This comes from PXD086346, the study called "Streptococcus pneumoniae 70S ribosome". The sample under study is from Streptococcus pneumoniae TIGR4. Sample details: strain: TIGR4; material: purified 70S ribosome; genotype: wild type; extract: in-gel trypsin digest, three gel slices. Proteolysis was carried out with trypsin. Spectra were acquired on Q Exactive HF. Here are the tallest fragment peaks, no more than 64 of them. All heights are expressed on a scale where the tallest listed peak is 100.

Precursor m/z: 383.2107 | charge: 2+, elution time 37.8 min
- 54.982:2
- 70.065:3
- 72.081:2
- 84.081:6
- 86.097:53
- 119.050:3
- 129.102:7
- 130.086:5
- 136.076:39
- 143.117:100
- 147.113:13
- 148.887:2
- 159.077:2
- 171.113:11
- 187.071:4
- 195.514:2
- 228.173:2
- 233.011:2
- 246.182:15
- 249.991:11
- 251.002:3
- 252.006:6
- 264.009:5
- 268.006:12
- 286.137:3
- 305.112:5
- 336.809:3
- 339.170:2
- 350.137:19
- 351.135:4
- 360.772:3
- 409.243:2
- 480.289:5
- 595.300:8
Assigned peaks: 147.11 = y1 +K; 246.18 = y2 +V; 409.24 = y3 +Y; 480.29 = y4 +A; 595.30 = y5 +D; 171.11 = b2 +GL; 286.14 = b3 +D; 129.10 = y1-18; 130.09 = y1-17; 228.17 = y2-18; 339.17 = b4-18; 143.12 = a2; 159.08 = int. DA-28; 187.07 = int. DA; 350.14 = int. DAY; 72.08 = imm V; 84.08 = imm K-17; 86.10 = imm L/I; 136.08 = imm Y
Top candidate: GLDAYVK (98%)
PTMs: none | Formula: C35H56N8O11 | Calculated monoisotopic mass: 764.4069 Da | Mass error: -0.0 ppm | Bond coverage: 5 of 6 | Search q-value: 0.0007 | Protein's organism: Streptococcus pneumoniae | Observed mass: 764.407 Da